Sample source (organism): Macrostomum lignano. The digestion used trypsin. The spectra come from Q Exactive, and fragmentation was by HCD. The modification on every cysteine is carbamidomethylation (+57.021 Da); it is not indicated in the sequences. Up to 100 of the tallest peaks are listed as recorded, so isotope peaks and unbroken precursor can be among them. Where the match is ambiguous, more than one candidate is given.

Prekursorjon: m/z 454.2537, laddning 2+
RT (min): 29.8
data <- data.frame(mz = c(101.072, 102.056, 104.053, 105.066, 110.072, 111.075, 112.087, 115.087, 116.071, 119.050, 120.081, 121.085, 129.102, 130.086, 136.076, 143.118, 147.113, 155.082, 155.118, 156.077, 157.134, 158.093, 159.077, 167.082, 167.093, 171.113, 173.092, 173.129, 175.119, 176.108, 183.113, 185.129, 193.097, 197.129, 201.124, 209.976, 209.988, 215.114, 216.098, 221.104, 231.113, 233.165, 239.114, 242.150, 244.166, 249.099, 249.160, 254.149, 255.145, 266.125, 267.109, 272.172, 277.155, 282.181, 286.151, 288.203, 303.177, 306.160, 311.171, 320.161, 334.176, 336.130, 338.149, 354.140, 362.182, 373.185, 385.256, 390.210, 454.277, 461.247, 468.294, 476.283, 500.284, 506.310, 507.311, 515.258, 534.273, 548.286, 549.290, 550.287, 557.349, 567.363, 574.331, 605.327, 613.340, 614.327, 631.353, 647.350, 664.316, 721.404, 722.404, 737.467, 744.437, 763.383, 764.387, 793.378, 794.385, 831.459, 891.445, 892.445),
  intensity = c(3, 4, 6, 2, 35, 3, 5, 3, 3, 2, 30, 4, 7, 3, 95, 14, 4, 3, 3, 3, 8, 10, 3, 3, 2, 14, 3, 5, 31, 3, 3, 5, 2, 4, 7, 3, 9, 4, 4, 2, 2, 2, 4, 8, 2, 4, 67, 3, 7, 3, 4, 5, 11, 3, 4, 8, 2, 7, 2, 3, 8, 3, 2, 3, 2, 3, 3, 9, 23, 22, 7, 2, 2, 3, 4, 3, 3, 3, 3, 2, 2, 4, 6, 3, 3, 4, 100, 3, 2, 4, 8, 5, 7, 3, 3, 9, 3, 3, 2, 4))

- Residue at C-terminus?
  R, that is, arginine.

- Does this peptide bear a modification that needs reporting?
  None.

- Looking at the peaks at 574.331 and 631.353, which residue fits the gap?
  The spacing comes out at 57.022. That corresponds to glycine (G), residue mass 57.021.

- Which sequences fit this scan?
  YIGLASAGR (prob. 0.99)

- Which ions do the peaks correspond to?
  112.09 Imm-R-NH3, 136.08 Imm-Y, 143.12 IG-CO internal, 157.13 LA-CO internal, 158.09 y(1)-NH3, 159.08 AS internal, 171.11 IG internal, 175.12 y(1), 185.13 LA internal, 215.11 y(2)-NH3, 216.10 SAG internal, 242.15 GLA internal, 249.16 a(2), 277.16 b(2), 286.15 y(3)-NH3, 303.18 y(3), 334.18 b(3), 373.19 y(4)-NH3, 390.21 y(4), 461.25 y(5), 500.28 b(5)-H2O, 574.33 y(6), 605.33 b(6), 613.34 y(7)-H2O, 614.33 y(7)-NH3, 631.35 y(7), 744.44 y(8)